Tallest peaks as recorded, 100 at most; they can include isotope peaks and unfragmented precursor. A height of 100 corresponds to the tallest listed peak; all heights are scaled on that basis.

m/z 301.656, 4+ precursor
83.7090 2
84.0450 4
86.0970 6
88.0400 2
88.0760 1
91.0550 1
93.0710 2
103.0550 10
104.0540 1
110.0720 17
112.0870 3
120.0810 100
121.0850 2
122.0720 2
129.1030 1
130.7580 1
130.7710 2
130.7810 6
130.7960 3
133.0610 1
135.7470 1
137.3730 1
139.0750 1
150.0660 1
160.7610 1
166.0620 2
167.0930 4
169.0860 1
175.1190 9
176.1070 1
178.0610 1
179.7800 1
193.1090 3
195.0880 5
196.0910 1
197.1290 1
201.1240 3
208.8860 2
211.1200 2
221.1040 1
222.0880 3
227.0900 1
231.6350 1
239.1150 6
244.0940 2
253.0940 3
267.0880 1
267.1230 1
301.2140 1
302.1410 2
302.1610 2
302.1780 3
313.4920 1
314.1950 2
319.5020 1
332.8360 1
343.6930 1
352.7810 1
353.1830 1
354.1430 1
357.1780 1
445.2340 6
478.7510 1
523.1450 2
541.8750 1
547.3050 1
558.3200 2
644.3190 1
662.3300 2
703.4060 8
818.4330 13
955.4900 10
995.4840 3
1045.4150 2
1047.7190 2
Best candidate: FTHDQIMRR
ID confidence: very high, 99%
Mods: none
Theoretical neutral mass: 1202.5979 Da
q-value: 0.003
Fragment assignments:
84.0450  immonium Q-NH3
86.0970  immonium L/I
88.0400  immonium D
104.0540  immonium M
110.0720  immonium H
112.0870  immonium R-NH3
120.0810  immonium F
121.0850  immonium F isotope
175.1190  y1
211.1200  int(TH-CO)
221.1040  int(TH-H2O)
231.6350  y3++
239.1150  int(TH)
244.0940  int(DQ)
253.0940  int(HD)
314.1950  y2-NH3
343.6930  y5-NH3++
354.1430  int(THD)
357.1780  int(DQI)
445.2340  y3-NH3
558.3200  y4-NH3
703.4060  y5
818.4330  y6
955.4900  y7

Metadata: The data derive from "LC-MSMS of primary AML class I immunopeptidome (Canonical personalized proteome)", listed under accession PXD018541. Taxon: Homo sapiens. Conditions of this sample: material: leukemic blasts; clinical group: acute myeloid leukemia; extract: MHC class I peptides. The peptides were not produced by a protease digestion step. Acquisition instrument: Q Exactive HF.